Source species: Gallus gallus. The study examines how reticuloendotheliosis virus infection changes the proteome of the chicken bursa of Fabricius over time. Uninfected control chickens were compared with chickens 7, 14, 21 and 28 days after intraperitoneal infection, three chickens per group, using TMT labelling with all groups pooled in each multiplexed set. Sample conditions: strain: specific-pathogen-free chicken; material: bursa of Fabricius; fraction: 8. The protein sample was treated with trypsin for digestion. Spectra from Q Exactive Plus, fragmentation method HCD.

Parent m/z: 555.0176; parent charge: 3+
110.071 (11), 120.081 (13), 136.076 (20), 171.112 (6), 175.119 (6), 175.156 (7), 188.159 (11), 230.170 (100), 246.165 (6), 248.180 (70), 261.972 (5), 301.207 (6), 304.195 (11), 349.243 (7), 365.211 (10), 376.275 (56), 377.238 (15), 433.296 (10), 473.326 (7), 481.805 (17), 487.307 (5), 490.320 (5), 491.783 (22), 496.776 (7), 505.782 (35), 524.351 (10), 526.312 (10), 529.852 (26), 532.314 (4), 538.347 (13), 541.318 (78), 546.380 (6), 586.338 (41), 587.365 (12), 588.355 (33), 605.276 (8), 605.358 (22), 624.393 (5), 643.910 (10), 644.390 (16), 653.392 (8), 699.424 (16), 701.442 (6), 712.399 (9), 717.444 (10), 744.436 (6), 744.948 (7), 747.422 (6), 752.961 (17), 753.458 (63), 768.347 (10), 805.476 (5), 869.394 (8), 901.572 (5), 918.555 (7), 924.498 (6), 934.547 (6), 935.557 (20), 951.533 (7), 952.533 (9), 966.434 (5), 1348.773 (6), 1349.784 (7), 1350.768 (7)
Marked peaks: 376.275 y1 +K[TMT6plex], 588.355 y3 +PD, 701.442 y4 +L, 529.852 y5++ +K[TMT6plex], 587.365 y6++ +D, 643.910 y7++ +I, 377.238 b1 +[TMT6plex]-F, 490.320 b2 +I, 605.358 b3 +D, 481.805 b4++ +K[TMT6plex], 538.347 b5++ +L, 644.390 b7++ +PD, 349.243 a1, 120.081 F immonium, 230.170 cleaved tag
ID: [TMT6plex]-FIDK[TMT6plex]LPDK[TMT6plex]
How sure: very strong, 99%
Runners-up: -
Modifications: a TMT 6/10/11-plex tag on the N-terminus, a TMT 6/10/11-plex tag on K4 and a TMT 6/10/11-plex tag on K8; Elemental formula: C70[13C]12H134N13[15N]3O19; Precursor error: -0.9 ppm; Matched intensity: 34%; Bonds covered: 6 of 7